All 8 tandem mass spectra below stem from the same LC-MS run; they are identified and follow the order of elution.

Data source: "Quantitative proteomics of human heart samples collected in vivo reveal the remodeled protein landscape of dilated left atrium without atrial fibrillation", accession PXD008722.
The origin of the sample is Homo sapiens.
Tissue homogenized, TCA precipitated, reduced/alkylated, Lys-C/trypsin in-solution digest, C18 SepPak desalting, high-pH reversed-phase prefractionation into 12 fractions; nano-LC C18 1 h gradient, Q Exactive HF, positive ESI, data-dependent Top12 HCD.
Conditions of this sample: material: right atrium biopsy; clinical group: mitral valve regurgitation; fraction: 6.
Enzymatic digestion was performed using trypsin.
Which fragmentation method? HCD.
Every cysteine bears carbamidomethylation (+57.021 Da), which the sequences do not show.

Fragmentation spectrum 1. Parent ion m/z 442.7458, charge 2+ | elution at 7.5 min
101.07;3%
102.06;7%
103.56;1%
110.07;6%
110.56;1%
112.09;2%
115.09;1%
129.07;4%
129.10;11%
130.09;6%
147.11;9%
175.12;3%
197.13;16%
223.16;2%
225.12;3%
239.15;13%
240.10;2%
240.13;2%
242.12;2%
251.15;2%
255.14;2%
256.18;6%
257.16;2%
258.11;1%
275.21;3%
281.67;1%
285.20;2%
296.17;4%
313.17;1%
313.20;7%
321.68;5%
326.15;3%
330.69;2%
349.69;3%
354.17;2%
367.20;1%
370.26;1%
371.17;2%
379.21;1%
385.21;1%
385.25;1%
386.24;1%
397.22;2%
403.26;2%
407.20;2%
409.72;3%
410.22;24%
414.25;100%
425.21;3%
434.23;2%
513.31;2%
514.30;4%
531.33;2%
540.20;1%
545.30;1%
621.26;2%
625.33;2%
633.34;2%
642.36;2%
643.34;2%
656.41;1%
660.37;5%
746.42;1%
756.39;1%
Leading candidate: [Gln->pyro-Glu]-QIEQQKK, probability 99%
Modified residues: cyclisation to pyroglutamate on the N-terminus
Formula: C38H65N11O13
Monoisotopic mass: 883.4763 Da
Intensity explained: 28%
Measured neutral mass: 883.477 Da
Peak annotations: {"197.13": "a2", "129.10": "y1-H2O", "147.11": "y1", "102.06": "Imm-E", "130.09": "y1-NH3", "660.37": "y5", "321.68": "y5-H2O^2", "514.30": "y4-NH3", "101.07": "Imm-Q", "225.12": "b2", "275.21": "y2", "403.26": "y3", "531.33": "y4", "642.36": "y5-H2O", "434.23": "p-NH3^2", "354.17": "b3", "513.31": "y4-H2O", "643.34": "y5-NH3", "330.69": "y5^2", "386.24": "y3-NH3", "385.25": "y3-H2O"}

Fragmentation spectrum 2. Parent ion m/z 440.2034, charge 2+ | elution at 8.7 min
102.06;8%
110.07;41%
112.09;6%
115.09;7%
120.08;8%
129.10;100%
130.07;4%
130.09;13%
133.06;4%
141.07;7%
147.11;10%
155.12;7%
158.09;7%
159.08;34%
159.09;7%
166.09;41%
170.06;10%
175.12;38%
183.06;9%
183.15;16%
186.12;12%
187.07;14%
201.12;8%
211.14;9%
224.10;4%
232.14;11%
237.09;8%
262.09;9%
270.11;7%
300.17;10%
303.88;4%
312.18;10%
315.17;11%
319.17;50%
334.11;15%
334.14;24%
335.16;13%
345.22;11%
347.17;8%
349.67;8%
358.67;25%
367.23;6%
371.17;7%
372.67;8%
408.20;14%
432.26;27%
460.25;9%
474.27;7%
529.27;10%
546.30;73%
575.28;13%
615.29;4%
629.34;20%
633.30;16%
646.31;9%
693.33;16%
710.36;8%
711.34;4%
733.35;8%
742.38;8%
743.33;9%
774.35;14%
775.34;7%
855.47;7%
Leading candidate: DAM[Oxidation]NLSGR, probability 99%
Modified residues: oxidation on M3
Formula: C33H58N12O14S
Monoisotopic mass: 878.3916 Da
Intensity explained: 38%
Species: Homo sapiens
Measured neutral mass: 878.392 Da
Peak annotations: {"546.30": "y5", "319.17": "y3", "175.12": "y1", "159.08": "a2", "432.26": "y4", "629.34": "y6-CH4SO", "693.33": "y6", "334.11": "b3", "187.07": "b2", "408.20": "p-CH4SO^2", "232.14": "y2", "315.17": "y6-CH4SO^2", "529.27": "y5-NH3", "347.17": "y6^2", "158.09": "y1-NH3", "270.11": "b3-CH4SO", "112.09": "Imm-R-NH3"}

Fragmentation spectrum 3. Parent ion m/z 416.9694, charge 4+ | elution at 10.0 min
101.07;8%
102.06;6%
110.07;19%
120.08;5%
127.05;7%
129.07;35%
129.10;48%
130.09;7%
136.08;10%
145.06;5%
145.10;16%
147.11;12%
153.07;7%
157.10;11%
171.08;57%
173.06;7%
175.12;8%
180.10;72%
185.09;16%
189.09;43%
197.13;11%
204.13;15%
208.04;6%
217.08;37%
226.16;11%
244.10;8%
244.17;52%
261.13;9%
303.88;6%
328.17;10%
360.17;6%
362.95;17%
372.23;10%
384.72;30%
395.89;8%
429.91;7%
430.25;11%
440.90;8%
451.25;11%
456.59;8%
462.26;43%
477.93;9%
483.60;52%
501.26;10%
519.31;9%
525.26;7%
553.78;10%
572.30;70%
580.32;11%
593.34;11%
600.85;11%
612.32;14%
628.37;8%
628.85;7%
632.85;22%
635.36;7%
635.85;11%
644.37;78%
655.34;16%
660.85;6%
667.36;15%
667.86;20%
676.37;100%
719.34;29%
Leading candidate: TDPSVRPM[Oxidation]HERVPK, probability 90%
Modified residues: oxidation on M8
Formula: C70H117N23O22S
Monoisotopic mass: 1663.8464 Da
Intensity explained: 45%
Species: Homo sapiens
Measured neutral mass: 1663.848 Da
Peak annotations: {"676.37": "y11^2", "644.37": "y11-CH4SO^2", "244.17": "y2", "483.60": "y12^3", "129.10": "y1-H2O", "189.09": "a2", "217.08": "b2", "632.85": "y10^2", "667.86": "y11-NH3^2", "110.07": "Imm-H", "362.95": "y12^4", "667.36": "y11-H2O^2", "147.11": "y1", "600.85": "y10-CH4SO^2", "451.25": "y11^3", "226.16": "y2-H2O", "628.37": "y5", "130.09": "y1-NH3", "102.06": "Imm-E"}

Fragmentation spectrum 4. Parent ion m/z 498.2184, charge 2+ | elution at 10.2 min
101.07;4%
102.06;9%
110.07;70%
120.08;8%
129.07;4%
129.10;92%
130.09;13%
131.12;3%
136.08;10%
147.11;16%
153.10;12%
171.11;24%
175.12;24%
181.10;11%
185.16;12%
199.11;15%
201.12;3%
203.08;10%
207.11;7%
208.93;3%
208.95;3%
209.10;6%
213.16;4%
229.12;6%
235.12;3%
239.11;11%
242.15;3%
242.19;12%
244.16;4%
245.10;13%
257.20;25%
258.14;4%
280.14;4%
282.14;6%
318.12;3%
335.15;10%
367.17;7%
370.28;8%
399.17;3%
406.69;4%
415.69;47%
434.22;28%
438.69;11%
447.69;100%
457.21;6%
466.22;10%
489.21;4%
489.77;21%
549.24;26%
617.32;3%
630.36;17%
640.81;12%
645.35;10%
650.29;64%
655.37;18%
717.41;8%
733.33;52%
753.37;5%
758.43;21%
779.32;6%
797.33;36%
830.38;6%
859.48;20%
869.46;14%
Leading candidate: TPM[Oxidation]TDVCR, probability 99%
Modified residues: oxidation on M3
Formula: C38H66N12O15S2
Monoisotopic mass: 994.4212 Da
Intensity explained: 48%
Species: Homo sapiens
Measured neutral mass: 994.422 Da
Peak annotations: {"447.69": "y7^2", "650.29": "y5", "733.33": "y6-CH4SO", "415.69": "y7-CH4SO^2", "797.33": "y6", "434.22": "y3", "549.24": "y4", "175.12": "y1", "171.11": "a2", "199.11": "b2", "438.69": "y7-H2O^2", "181.10": "b2-H2O", "335.15": "y2", "466.22": "p-CH4SO^2", "367.17": "y6-CH4SO^2", "779.32": "y6-H2O", "282.14": "b3-CH4SO", "830.38": "y7-CH4SO", "489.21": "p-H2O^2", "399.17": "y6^2", "318.12": "y2-NH3"}

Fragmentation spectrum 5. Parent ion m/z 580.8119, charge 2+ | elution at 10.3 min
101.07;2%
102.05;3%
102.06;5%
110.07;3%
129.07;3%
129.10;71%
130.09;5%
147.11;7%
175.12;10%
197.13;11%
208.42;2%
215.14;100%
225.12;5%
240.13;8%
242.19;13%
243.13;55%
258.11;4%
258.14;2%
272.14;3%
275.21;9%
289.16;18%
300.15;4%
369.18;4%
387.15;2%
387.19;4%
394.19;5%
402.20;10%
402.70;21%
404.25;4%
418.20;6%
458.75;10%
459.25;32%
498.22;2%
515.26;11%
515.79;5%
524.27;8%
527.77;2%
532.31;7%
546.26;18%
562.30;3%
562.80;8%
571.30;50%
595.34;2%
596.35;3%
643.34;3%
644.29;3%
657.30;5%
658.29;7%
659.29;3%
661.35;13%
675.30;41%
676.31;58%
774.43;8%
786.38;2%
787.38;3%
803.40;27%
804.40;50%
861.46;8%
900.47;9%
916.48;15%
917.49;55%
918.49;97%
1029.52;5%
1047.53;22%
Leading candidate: IEKEEQEKK, probability 99%
Modified residues: none
Formula: C49H85N13O19
Monoisotopic mass: 1159.6085 Da
Intensity explained: 45%
Species: Homo sapiens
Measured neutral mass: 1159.609 Da
Peak annotations: {"215.14": "a2", "918.49": "y7", "129.10": "y1-H2O", "243.13": "b2", "1047.53": "y8", "661.35": "y5", "515.26": "y8-H2O^2", "900.47": "y7-H2O", "275.21": "y2", "524.27": "y8^2", "532.31": "y4", "147.11": "y1", "1029.52": "y8-H2O", "102.06": "Imm-E", "225.12": "b2-H2O", "130.09": "y1-NH3", "404.25": "y3", "387.19": "y6-NH3^2", "643.34": "y5-H2O", "101.07": "Imm-Q", "387.15": "internal-EEQ", "258.14": "y4-NH3^2"}

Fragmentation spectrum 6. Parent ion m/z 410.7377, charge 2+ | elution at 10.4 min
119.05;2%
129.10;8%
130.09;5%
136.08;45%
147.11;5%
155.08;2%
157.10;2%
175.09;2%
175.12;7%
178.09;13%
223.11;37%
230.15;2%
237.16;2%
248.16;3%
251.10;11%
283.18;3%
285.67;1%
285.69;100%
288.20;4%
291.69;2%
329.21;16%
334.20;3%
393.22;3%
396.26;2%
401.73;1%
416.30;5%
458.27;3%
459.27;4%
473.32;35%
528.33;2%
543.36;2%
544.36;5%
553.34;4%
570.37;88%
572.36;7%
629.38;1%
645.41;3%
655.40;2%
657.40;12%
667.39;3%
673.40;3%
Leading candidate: YSPGKLR, probability 99%
Modified residues: none
Formula: C37H61N11O10
Monoisotopic mass: 819.4603 Da
Intensity explained: 81%
Species: Homo sapiens
Measured neutral mass: 819.461 Da
Peak annotations: {"285.69": "y5^2", "570.37": "y5", "136.08": "Imm-Y", "223.11": "a2", "473.32": "y4", "329.21": "y6^2", "657.40": "y6", "251.10": "b2", "175.12": "y1", "416.30": "y3", "553.34": "y5-NH3", "288.20": "y2", "283.18": "internal-PGK", "396.26": "internal-PGKL", "155.08": "internal-PG", "237.16": "y4^2", "401.73": "p-H2O^2"}

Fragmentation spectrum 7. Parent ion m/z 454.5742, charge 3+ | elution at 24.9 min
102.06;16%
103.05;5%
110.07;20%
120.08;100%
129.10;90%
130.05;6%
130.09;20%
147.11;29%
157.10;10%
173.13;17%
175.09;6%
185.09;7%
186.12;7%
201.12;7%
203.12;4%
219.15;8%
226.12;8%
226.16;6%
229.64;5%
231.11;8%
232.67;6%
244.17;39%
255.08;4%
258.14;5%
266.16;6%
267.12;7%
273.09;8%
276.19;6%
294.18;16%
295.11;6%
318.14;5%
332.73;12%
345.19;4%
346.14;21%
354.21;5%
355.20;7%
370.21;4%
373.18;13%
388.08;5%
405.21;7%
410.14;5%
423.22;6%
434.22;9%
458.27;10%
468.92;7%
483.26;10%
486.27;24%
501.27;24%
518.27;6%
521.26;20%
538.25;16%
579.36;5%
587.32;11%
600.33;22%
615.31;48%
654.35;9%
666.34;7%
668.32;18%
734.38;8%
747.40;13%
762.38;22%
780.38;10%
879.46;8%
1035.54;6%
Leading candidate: SRELEFVEQPK, probability 99%
Modified residues: none
Formula: C60H96N16O20
Monoisotopic mass: 1360.6987 Da
Intensity explained: 60%
Species: Homo sapiens
Measured neutral mass: 1360.701 Da
Peak annotations: {"120.08": "Imm-F", "129.10": "y1-H2O", "615.31": "b5", "244.17": "y2", "147.11": "y1", "486.27": "b4", "501.27": "y4", "762.38": "b6", "600.33": "y5", "130.09": "y1-NH3", "102.06": "Imm-E", "373.18": "b3", "747.40": "y6", "587.32": "a5", "458.27": "a4", "483.26": "y4-H2O", "226.12": "internal-QP", "734.38": "a6", "355.20": "y3-NH3", "226.16": "y2-H2O", "354.21": "y3-H2O", "345.19": "a3"}

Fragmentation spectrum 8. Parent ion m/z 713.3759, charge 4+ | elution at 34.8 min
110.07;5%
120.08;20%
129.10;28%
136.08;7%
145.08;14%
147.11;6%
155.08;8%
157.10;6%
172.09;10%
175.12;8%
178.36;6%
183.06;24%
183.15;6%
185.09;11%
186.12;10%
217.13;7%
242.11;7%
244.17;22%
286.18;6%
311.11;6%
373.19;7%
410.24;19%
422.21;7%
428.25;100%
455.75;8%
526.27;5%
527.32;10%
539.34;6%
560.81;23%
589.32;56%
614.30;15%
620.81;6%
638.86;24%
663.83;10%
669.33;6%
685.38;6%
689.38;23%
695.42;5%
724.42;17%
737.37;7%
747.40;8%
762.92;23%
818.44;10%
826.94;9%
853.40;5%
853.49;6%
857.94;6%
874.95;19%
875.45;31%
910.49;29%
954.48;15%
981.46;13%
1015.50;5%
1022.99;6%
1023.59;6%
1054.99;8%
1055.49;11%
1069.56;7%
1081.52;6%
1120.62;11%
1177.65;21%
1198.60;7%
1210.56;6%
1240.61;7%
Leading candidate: YKGQHVPGSPFQFTVGPLGEGGAHKVR, probability 99%
Modified residues: none
Formula: C130H196N38O35
Monoisotopic mass: 2849.4725 Da
Intensity explained: 53%
Species: Homo sapiens
Measured neutral mass: 2849.474 Da
Peak annotations: {"589.32": "y12^2", "910.49": "y9", "129.10": "internal-VG-CO", "638.86": "y13^2", "560.81": "y11^2", "762.92": "y15^2", "689.38": "y14^2", "1177.65": "y12", "120.08": "Imm-F", "724.42": "y7", "614.30": "b5", "954.48": "b9", "185.09": "internal-SP", "1120.62": "y11", "818.44": "y16-NH3^2", "186.12": "internal-KG", "663.83": "b12^2", "826.94": "y16^2", "175.12": "y1", "155.08": "internal-PG", "455.75": "y9^2", "422.21": "internal-GQHV", "242.11": "internal-PGS", "1198.60": "b11", "136.08": "Imm-Y", "1069.56": "y21^2", "373.19": "internal-PFQ", "737.37": "b13^2", "157.10": "internal-VG", "539.34": "y4", "110.07": "Imm-H", "526.27": "b10^2"}